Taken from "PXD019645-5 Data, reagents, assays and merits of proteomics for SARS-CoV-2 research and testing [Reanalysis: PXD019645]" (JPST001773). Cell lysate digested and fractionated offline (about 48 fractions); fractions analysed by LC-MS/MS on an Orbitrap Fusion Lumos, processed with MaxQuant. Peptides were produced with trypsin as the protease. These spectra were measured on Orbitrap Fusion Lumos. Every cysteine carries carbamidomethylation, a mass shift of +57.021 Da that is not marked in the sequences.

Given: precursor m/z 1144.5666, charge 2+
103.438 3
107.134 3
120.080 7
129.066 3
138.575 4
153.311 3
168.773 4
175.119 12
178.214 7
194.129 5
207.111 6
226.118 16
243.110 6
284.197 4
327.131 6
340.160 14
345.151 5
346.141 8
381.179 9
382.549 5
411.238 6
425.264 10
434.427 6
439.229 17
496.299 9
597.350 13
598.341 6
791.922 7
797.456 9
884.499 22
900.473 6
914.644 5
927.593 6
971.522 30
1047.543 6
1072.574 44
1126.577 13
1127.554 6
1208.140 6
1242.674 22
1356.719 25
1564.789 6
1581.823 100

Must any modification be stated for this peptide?
No, nothing to report.

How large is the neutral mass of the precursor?
With 1.00728 as the proton mass, (m/z − 1.00728) × 2 = 2287.119 Da.

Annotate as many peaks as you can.
120.080: immonium F
175.119: y1
207.111: a2
226.118: internal-PQ
243.110: internal-QN
340.160: internal-PQN
346.141: b3-H2O
425.264: y3
439.229: internal-PQNV
496.299: y4
597.350: y5
797.456: y7
884.499: y8
971.522: y9
1072.574: y10
1126.577: y11-NH3
1242.674: y12
1356.719: y13
1564.789: y15-NH3
1581.823: y15

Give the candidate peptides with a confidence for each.
FSEQGGTPQNVATSSSLTAHLR
Chance of being right: 0.99
Other candidates: none found

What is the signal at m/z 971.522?
The m/z 971.522 peak is y9, meaning the last 9 residues (SSSLTAHLR), charge 1+.